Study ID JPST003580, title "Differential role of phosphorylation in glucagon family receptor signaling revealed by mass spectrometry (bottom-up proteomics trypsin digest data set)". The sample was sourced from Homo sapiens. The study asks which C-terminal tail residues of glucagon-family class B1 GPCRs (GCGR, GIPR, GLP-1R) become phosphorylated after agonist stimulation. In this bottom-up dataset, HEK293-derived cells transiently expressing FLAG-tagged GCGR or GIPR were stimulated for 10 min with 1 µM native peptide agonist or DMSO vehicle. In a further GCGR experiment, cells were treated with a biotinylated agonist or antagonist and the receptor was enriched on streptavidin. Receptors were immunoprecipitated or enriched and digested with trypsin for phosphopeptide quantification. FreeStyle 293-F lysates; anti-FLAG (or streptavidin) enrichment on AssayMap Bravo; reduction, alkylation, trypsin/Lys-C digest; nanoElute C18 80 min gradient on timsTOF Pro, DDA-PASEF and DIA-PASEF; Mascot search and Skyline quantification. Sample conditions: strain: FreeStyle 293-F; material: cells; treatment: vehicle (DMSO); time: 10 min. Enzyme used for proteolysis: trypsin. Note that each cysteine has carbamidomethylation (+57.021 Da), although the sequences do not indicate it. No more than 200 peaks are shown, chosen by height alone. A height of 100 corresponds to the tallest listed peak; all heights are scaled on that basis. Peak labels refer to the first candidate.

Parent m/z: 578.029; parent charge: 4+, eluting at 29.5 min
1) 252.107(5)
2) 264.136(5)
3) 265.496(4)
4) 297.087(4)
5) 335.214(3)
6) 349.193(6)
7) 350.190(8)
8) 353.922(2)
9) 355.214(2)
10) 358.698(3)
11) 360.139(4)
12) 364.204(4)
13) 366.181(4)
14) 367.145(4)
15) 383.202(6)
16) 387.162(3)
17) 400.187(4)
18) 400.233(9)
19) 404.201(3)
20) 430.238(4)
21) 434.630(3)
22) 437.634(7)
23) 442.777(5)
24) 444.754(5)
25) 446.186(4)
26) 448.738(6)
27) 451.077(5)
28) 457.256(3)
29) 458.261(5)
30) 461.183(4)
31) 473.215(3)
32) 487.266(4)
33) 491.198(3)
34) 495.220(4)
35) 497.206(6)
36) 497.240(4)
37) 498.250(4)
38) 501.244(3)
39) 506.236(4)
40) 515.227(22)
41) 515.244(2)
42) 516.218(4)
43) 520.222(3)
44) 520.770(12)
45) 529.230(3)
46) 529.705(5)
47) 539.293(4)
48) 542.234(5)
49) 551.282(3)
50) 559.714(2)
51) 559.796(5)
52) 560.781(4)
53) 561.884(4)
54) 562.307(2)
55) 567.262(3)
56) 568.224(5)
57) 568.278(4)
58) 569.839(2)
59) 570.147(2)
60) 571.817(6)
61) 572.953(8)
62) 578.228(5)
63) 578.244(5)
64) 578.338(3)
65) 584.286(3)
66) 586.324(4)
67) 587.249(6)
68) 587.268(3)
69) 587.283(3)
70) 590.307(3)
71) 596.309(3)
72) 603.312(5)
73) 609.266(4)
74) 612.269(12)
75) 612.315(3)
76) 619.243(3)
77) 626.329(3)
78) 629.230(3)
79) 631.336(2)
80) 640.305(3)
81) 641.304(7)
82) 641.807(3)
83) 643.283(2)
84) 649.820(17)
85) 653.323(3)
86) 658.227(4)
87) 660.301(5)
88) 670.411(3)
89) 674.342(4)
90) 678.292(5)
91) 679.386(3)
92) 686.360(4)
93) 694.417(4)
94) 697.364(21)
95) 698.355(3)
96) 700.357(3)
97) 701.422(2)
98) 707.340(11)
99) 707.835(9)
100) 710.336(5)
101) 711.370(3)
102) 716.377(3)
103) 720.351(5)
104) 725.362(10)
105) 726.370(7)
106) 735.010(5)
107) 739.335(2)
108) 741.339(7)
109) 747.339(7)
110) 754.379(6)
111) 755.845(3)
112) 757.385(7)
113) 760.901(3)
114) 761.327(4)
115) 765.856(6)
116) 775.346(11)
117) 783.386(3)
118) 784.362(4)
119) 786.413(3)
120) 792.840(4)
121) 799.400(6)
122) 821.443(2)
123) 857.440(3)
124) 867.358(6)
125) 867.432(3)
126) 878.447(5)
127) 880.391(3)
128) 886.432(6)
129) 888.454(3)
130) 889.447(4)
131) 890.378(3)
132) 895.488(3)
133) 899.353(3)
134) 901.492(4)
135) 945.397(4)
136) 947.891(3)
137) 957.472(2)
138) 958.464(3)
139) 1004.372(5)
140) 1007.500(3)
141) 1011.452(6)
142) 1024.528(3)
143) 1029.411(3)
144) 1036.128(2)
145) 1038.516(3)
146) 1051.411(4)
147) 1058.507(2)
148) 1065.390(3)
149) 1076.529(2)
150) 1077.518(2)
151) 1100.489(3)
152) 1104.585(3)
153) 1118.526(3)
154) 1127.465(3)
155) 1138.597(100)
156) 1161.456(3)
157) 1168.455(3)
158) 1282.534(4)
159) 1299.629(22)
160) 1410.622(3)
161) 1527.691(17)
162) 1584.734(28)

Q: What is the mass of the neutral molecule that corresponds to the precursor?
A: The neutral mass is 2308.087 Da, from (m/z − 1.00728) × 4.

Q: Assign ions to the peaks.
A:
335.214,y5^2
383.202,y3-NH3
387.162,int. DRD
400.187,b4
400.233,y3
497.206,b5-H2O
497.240,int. PLGND
506.236,b10^2
515.227,b5
584.286,a6
612.269,b6
641.304,y10-NH3^2
641.807,y10-NH3^2 isotope
649.820,y10^2
697.364,a7
707.340,y11^2
725.362,b7
726.370,b7 isotope
755.845,y12-NH3^2
784.362,y13-NH3^2
890.378,b16-NH3^2
895.488,y7-NH3
1011.452,b10
1024.528,y8-NH3
1138.597,y9
1527.691,y12
1584.734,y13

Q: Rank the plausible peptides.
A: AGDRDPLGNDCPEQDRLPQR
Probability: 0.99

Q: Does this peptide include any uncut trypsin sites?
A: The peptide has 2, after R4 and R16.

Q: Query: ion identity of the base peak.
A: What appears at m/z 1138.597 is y9, namely the last 9 residues (PEQDRLPQR), charge 1+.

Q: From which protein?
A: UbiA prenyltransferase domain-containing protein 1 (UBIAD1, Q9Y5Z9), residues 21 to 40.